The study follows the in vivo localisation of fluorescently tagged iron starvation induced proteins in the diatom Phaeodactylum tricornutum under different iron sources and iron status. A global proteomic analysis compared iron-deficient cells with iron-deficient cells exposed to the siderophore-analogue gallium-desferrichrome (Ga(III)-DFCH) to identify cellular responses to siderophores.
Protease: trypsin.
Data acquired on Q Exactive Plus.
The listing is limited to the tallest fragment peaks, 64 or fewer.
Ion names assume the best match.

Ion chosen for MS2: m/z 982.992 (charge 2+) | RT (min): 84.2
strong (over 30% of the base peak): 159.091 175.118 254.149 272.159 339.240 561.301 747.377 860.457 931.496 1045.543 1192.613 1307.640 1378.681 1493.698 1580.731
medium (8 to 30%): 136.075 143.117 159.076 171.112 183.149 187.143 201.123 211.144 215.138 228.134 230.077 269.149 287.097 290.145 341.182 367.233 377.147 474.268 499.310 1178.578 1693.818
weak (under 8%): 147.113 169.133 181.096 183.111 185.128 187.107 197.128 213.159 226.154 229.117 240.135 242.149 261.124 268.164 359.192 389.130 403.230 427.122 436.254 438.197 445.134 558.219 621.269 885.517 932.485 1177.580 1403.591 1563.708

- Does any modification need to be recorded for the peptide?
  Nope.

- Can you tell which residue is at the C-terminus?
  R, arginine.

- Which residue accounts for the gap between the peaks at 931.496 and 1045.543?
  The distance between the peaks is 114.047, which fits the residue mass of asparagine (N), 114.043.

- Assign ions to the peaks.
  175.118 -> y1; 290.145 -> y2; 403.230 -> y3; 474.268 -> y4; 561.301 -> y5; 747.377 -> y6; 860.457 -> y7; 931.496 -> y8; 1045.543 -> y9; 1192.613 -> y10; 1307.640 -> y11; 1378.681 -> y12; 1493.698 -> y13; 1580.731 -> y14; 1693.818 -> y15; 171.112 -> b2; 272.159 -> b3; 1563.708 -> y14-NH3; 254.149 -> b3-H2O; 367.233 -> b4-H2O; 143.117 -> a2; 159.076 -> int GT; 183.111 -> int IS-H2O; 185.128 -> int AL; 187.143 -> int TI-CO; 197.128 -> int TI-H2O; 201.123 -> int IS; 215.138 -> int TI; 229.117 -> int LD; 359.192 -> int GTIS; 377.147 -> int DFN; 389.130 -> int SDAD; 159.091 -> immonium W

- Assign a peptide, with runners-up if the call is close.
  LGTISDADFNALWSALDR (0.99)

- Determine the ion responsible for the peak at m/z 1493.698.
  The peak at m/z 1493.698 is assigned to y13, which represents the last 13 residues (DADFNALWSALDR), charge 1+.

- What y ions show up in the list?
  y1, y2, y3, y4, y5, y6, y7, y8, y9, y10, y11, y12, y13, y14 and y15.

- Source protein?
  EF-hand domain-containing protein (PHATRDRAFT_55097, B7GBS5), residues 405 to 422.

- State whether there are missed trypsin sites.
  Zero.